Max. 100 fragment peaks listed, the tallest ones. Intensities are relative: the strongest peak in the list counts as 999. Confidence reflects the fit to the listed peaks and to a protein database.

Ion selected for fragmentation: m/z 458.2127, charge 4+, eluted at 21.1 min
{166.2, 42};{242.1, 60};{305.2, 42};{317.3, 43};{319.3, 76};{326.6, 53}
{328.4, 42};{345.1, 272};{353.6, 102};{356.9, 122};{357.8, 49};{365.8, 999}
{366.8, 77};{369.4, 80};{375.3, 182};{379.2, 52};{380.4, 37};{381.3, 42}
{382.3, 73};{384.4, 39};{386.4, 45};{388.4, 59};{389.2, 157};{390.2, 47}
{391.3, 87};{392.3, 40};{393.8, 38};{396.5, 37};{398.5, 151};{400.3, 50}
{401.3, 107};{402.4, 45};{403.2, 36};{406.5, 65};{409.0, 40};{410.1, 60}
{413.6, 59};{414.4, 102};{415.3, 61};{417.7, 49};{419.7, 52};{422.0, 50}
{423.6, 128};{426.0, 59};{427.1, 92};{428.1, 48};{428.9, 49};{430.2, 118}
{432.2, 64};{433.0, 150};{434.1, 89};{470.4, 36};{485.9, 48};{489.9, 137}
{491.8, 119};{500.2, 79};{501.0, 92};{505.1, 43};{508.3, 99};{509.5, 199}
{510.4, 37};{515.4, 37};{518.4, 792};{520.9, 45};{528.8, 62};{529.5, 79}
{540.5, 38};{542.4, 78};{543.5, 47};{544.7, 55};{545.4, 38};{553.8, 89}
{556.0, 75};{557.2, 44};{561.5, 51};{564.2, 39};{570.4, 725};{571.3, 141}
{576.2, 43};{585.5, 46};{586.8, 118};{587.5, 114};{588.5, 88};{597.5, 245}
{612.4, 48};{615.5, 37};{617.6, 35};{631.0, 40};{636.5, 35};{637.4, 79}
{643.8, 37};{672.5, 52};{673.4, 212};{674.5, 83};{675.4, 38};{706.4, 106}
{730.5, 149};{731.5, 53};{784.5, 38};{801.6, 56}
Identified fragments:
305.2	y3
345.1	b3
353.6	y6(2+) or b6-18(2+)
389.2	y7(2+) or b7-18(2+)
398.5	b7(2+) or y12(3+)
427.1	b8(2+)
433.0	y8(2+)
489.9	y9(2+)
508.3	b4
509.5	b14(3+) or y10-18(2+)
518.4	y10(2+)
553.8	y11(2+) or b11-18(2+)
597.5	y12(2+)
637.4	b5
706.4	y6
Match: KTDYESAGNSATYHGTK 0.99
Mods: none
Elemental formula: C77H116N22O30
Monoisotopic mass: 1828.8228 Da
Mass error: -0.6 ppm
Share of listed intensity explained: 28%
Backbone bonds with an ion: 8 of 16
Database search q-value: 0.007
Observed mass: 1828.822 Da

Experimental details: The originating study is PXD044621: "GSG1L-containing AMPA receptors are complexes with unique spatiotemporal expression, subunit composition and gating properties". Organism: Rattus norvegicus. Recorded for this sample: material: brain membranes; extract: affinity purified protein complexes, in-gel tryptic digest. The sample was digested using trypsin. Acquired on LTQ Orbitrap Elite. Fragment m/z values are accurate only to about 0.5.